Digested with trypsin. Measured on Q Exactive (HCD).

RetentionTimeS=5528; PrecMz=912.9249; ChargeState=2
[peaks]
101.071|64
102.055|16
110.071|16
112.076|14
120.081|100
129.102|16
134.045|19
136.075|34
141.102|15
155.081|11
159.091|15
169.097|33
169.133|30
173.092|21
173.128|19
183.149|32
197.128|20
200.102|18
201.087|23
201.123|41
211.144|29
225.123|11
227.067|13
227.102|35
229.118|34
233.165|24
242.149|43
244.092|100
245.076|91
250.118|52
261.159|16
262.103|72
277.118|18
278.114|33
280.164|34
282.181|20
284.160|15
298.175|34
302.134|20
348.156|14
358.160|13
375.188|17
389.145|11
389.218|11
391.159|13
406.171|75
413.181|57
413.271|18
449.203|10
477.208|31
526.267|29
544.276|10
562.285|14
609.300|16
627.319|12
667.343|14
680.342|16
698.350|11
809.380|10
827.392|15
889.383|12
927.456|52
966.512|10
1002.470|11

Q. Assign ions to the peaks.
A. y1 +D 134.045, y2 +Q 262.103, y3 +L 375.188, b2 +NY 278.114, b3 +Q 406.171, b4 +A 477.208, b7 +PEW 889.383, b8 +L 1002.470, y2-H2O 244.092, y2-NH3 245.076, y3-NH3 358.160, b3-NH3 389.145, a2 250.118, internal TAE 302.134, internal AEF 348.156, internal FLQ 389.218, internal PEW 413.181, internal TAEF 449.203, internal PEWL 526.267, internal PEWLTA 698.350, imm. Q 101.071, imm. E 102.055, imm. F 120.081, imm. Y 136.075, imm. W 159.091

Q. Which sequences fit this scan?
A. NYQAPEWLTAEFLQD
Match confidence: 0.99